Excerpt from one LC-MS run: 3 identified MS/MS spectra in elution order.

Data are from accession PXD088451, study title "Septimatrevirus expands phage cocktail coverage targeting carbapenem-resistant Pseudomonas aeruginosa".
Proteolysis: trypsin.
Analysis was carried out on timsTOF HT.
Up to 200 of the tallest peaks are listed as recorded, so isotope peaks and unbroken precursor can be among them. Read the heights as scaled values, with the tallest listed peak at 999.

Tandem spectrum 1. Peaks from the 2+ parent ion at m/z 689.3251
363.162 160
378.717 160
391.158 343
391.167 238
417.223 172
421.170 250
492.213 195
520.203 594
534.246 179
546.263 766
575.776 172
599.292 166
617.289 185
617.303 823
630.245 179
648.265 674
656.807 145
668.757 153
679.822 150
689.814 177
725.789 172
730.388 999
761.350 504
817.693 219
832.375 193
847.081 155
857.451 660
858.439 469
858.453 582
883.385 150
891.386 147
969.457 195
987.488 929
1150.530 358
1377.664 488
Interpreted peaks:
y9: 987.488
y5: 617.303
y4: 546.263
b8: 761.350
b4: 391.158
y9-H2O: 969.457
b9: 832.375
y5-H2O: 599.292
Suggested sequence: GAFDDLAAADQQR
Chance of being right: 0.90

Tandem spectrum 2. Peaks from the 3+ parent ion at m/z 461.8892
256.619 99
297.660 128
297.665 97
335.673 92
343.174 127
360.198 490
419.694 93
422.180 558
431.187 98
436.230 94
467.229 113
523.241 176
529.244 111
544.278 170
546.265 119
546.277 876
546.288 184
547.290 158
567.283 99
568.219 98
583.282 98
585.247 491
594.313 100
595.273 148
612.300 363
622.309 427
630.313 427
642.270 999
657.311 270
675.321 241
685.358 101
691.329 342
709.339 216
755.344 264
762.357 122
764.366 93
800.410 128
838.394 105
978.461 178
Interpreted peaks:
y4: 546.277
y3: 360.198
b6: 622.309
b7-H2O: 691.329
y5-H2O: 657.311
y5: 675.321
b7: 709.339
b5: 523.241
y3-NH3: 343.174
y6: 762.357
a6: 594.313
b8++: 419.694
Suggested sequence: AWHAGVSEWQGR
Chance of being right: 0.90

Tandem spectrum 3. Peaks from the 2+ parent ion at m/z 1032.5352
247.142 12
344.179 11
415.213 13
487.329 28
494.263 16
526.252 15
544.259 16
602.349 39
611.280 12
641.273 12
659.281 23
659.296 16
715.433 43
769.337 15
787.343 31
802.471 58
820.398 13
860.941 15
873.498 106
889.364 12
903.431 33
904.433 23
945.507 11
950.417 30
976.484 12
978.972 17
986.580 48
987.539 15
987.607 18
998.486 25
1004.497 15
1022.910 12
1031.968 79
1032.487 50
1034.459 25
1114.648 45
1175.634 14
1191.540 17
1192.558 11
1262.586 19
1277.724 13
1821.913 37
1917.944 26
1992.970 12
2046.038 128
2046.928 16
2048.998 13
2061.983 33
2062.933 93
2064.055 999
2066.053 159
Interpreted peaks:
precursor: 2064.055
y8: 873.498
y7: 802.471
y9: 986.580
y10: 1114.648
y6: 715.433
y5: 602.349
y16: 1821.913
b7: 787.343
b8: 950.417
y4: 487.329
b17: 1917.944
b6: 659.281
b11: 1262.586
b10: 1191.540
b5: 544.259
y15++: 860.941
b5-H2O: 526.252
b7-H2O: 769.337
b4: 415.213
y11: 1277.724
b6-H2O: 641.273
b3: 344.179
Suggested sequence: LETAEDQYQLASLDQLVK
Chance of being right: 0.99